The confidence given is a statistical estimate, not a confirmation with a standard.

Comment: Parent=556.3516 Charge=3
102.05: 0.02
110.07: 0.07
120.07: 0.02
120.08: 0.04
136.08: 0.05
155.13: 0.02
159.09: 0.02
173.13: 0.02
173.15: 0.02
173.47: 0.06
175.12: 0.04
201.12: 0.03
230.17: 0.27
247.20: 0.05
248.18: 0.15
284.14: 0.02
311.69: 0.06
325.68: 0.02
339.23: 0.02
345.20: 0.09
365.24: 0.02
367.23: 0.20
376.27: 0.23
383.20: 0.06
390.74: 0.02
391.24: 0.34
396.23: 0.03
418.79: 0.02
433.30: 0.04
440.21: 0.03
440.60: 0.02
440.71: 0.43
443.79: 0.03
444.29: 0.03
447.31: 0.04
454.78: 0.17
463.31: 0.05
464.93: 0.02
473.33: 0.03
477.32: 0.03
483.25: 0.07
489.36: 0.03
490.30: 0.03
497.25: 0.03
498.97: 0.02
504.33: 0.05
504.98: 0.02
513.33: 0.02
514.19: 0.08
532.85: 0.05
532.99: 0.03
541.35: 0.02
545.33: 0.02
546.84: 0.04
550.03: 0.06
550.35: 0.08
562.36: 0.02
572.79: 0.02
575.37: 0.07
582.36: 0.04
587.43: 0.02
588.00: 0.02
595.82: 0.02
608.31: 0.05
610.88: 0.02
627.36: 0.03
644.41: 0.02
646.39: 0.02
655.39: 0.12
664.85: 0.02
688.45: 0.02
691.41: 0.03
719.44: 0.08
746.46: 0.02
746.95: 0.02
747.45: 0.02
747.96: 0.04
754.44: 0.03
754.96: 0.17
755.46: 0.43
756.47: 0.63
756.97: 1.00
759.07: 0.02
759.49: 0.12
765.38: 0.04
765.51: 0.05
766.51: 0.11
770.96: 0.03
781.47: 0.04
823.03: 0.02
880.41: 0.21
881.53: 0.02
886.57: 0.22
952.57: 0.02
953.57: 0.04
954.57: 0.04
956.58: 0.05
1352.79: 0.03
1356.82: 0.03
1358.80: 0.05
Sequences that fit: unidentified
Neutral mass: 1666.033 Da

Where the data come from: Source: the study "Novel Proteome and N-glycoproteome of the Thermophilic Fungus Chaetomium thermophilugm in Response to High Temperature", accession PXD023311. Sample origin: Thermochaetoides thermophila. The sample: strain: CGMCC 3.17990; material: mycelium; medium: CCM medium; time: 3 days growth; temperature: 30, 50 and 55 °C mixed in one TMT set; fraction: 5. The peptides result from digestion with trypsin. For these measurements the instrument was Q Exactive Plus and fragmentation was done by HCD.